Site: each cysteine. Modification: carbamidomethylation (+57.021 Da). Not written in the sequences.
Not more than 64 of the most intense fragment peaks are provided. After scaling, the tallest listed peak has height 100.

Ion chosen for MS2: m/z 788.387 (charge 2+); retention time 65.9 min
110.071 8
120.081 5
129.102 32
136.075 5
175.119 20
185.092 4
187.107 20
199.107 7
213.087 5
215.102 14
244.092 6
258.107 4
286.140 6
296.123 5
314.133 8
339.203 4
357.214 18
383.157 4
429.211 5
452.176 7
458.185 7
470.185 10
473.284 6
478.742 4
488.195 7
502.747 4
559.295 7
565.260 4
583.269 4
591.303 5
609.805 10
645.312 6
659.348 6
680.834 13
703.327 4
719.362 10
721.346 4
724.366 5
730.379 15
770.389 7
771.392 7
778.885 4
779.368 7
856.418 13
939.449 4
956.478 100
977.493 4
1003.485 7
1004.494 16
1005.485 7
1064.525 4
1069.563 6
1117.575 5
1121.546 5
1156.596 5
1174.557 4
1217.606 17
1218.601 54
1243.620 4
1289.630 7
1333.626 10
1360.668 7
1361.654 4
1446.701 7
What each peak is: 1217.606 [y10]; 1446.701 [y13]; 730.379 [b7]; 1003.485 [b9]; 129.102 [y1-H2O]; 956.478 [y8-H2O]; 478.742 [y8-H2O++]; 213.087 [b2-H2O]; 779.368 [p-H2O++]; 244.092 [AGD internal]
Putative peptide: ETAGDKKWSAEEPK, 60%; or DTQRSTPRTSSPSR, 10%
Different peptides fit this precursor.
Observed mass: 1574.759 Da
Another precursor seems to contribute: DVAGDIFHQQCKR, 2+, precursor 787.38. Ions: 175.119 [y1]; 215.102 [b2]; 286.140 [b3]; 458.185 [b5]; 591.303 [y4]; 719.362 [y5]; 856.418 [y6]

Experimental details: Taxonomy: Mus musculus. Digest: trypsin. Which instrument and fragmentation? Orbitrap Exploris 480 and HCD.